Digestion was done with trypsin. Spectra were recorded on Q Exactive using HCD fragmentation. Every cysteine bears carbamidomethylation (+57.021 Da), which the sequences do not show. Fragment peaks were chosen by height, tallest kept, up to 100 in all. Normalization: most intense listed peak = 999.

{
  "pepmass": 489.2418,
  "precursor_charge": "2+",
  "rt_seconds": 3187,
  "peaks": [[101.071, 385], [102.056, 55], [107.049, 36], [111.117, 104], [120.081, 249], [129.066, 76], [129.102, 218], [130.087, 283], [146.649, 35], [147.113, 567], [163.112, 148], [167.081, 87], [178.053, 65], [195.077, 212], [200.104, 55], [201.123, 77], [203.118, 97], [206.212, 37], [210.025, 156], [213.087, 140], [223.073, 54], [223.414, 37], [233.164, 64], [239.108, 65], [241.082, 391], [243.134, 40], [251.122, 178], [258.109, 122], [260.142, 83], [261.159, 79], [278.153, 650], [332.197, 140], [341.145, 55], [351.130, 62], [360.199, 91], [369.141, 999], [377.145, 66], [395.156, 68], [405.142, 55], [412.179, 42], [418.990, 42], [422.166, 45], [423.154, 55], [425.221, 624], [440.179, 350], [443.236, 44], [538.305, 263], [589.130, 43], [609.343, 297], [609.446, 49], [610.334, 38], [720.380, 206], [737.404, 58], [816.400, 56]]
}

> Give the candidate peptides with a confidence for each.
{"(-17.03)-QEQALFMK": "almost certain"}

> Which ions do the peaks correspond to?
369.141	b_3
278.153	y_2
425.221	y_3
147.113	y_1
241.082	b_2
101.071	Imm-Q
440.179	b_4
609.343	y_5
130.087	y_1-NH3
538.305	y_4
120.081	Imm-F
129.102	y_1-H2O
720.380	y_6-NH3
332.197	ALF internal
213.087	a_2
258.109	EQ internal
260.142	y_2-H2O
261.159	LF internal
233.164	LF-CO internal
351.130	b_3-H2O
737.404	y_6
341.145	a_3
102.056	Imm-E
200.104	QA internal
423.154	b_4-NH3
223.073	b_2-H2O
422.166	b_4-H2O